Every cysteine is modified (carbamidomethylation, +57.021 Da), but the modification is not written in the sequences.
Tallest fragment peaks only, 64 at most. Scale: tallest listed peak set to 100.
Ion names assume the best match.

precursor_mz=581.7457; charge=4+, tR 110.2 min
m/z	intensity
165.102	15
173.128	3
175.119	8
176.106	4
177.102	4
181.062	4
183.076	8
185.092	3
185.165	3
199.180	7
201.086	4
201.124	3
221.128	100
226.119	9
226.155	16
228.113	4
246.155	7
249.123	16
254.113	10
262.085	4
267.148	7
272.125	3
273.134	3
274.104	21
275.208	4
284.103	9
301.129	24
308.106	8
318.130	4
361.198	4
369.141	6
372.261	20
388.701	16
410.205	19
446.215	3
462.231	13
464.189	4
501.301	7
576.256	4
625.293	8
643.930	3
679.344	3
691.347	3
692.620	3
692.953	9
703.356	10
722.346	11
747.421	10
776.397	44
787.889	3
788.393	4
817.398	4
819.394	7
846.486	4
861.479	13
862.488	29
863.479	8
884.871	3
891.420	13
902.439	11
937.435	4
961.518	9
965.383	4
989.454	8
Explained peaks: a2 at 221.128; b2 at 249.123; y2 at 275.208; y3 at 372.261; y4 at 501.301; y17³⁺ at 692.620; y6 at 703.356; y7 at 817.398; y15²⁺ at 884.871; y9 at 989.454
Peptide: TFFCDKFNDCGDNSDEPKK
P(correct): 0.90
Modifications: only the fixed ones
Formula: C98H142N26O36S2
Mass error: +0.7 ppm
Explained intensity: 27%
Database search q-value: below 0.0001
Measured neutral mass: 2322.954 Da
Residues whose order the peaks leave open: T1-F2, F3-C4, D5-C10, G11-D12, S14-D15

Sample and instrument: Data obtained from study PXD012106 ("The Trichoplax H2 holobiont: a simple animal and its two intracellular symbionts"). Sample origin: Trichoplax sp. H2. Experimental condition: material: whole animals. The protease used was trypsin. Data were collected with HCD fragmentation on Q Exactive.